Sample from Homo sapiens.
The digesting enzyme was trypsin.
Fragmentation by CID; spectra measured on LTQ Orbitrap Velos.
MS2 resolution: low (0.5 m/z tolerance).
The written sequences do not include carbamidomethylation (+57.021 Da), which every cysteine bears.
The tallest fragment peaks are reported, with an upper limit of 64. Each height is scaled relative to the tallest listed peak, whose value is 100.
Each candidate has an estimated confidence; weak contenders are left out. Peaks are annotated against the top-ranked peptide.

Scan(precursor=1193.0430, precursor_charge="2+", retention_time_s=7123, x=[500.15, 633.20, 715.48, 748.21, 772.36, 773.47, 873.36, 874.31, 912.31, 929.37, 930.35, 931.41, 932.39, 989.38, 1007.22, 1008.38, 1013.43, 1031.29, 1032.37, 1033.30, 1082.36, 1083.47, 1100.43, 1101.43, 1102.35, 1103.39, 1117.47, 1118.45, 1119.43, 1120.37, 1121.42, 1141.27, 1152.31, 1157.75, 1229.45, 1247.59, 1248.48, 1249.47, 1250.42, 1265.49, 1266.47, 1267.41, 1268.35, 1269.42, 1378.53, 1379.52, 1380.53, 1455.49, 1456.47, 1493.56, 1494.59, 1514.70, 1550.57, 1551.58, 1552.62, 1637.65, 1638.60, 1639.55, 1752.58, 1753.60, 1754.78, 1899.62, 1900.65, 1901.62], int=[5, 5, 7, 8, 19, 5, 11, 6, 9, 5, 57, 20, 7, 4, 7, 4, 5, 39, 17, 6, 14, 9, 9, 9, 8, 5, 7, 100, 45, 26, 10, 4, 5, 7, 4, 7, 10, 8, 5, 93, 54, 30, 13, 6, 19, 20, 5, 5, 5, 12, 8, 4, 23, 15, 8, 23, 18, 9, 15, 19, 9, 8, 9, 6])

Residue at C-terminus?
Arginine, i.e. R.

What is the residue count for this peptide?
Residue count: 23.

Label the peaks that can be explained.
{"500.15": "y4", "772.36": "y7", "873.36": "y8", "930.35": "y9", "1031.29": "y10", "1118.45": "y11", "1265.49": "y12", "1378.53": "y13", "1493.56": "y14", "1550.57": "y15", "1637.65": "y16", "1752.58": "y17", "1899.62": "y18", "633.20": "b6", "748.21": "b7", "1007.22": "b10", "1455.49": "b14", "912.31": "y9-H2O", "1013.43": "y10-H2O", "1247.59": "y12-H2O", "1248.48": "y12-NH3", "989.38": "b10-H2O", "1100.43": "y11-H2O or y21^2+", "773.47": "y7 isotope", "931.41": "y9 isotope", "1008.38": "b10 isotope", "1032.37": "y10 isotope", "1119.43": "y11 isotope", "1266.47": "y12 isotope", "1379.52": "y13 isotope", "1456.47": "b14 isotope", "1551.58": "y15 isotope", "1638.60": "y16 isotope", "1753.60": "y17 isotope", "1900.65": "y18 isotope"}

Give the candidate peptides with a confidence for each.
GEADLFDSGDIFSTGTGSQSVER(+10)
How sure: 99%

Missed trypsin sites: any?
No missed sites.

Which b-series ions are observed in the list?
b6, b7, b10 and b14.